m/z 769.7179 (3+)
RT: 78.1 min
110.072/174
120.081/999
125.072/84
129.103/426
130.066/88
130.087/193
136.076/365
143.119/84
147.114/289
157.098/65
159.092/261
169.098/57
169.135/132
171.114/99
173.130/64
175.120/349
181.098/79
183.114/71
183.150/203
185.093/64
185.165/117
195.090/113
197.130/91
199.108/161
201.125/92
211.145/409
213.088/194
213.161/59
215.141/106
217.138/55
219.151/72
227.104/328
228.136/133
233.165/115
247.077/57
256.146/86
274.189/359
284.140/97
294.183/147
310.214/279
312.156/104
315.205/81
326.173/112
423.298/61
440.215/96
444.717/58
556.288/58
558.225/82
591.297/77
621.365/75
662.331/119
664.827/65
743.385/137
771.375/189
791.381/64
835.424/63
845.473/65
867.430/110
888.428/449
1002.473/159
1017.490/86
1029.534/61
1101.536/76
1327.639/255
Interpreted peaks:
ion	m/z
y1	175.12
y2	274.19
y5	591.30
y6	662.33
y7	791.38
y8	888.43
y8²⁺	444.72
y9	1002.47
y10	1101.54
y12	1327.64
b2	247.08
b5	558.23
b8	867.43
VPL internal	310.21
PDV internal	312.16
PEV internal	326.17
PLVI internal	423.30
PEVN internal	440.22
PDVPLV internal	621.37
ID: MDPDVPLVIPEVNPEAMADVR (prob. 0.99)
PTMs: none
Calculated monoisotopic mass: 2306.1287 Da
Precursor mass error: +1.4 ppm
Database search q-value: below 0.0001
Observed mass: 2306.132 Da
Stretches of unproven order: M1-D2, P3-V5, P6-V8, P10-E11, M17-D19

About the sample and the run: Proteins were digested with trypsin. Dissociation method: HCD.